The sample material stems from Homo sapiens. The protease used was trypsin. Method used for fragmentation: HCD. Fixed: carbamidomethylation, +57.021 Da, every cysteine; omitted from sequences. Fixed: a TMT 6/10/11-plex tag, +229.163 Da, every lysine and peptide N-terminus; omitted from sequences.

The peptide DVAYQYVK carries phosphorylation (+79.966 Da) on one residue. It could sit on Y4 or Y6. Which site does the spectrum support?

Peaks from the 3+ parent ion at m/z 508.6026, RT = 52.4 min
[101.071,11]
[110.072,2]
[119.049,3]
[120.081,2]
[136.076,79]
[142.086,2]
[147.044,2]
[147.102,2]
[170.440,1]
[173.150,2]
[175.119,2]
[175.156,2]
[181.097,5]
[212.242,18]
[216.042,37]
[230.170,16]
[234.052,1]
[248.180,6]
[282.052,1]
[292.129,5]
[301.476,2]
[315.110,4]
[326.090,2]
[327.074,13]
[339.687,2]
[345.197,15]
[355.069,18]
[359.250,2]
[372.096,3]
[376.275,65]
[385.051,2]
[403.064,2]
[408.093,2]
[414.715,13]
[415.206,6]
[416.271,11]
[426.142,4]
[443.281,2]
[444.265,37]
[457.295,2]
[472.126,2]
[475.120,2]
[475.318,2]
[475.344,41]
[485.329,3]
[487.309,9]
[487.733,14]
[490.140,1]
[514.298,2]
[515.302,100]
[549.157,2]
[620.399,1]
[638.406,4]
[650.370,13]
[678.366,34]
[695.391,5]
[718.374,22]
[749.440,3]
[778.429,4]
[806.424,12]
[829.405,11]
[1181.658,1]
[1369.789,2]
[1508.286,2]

Y6 accounts for b4 at 678.366, y3 at 718.374 and b5 at 806.424, which Y4 cannot do. The modification lies on Y6, hence DVAYQY(+79.97)VK.

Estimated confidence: near certain
Fragment matches: 101.071 imm. Q; 136.076 imm. Y; 216.042 imm. Y(ph); 230.170 cleaved tag; 292.129 int YQ; 345.197 b1; 359.250 y1-NH3; 372.096 int QY(+79.97); 376.275 y1; 415.206 y4-NH3^2+; 416.271 a2; 444.265 b2; 475.344 y2; 487.309 a3; 515.302 b3; 650.370 a4; 678.366 b4; 718.374 y3; 778.429 a5; 806.424 b5; 829.405 y4-NH3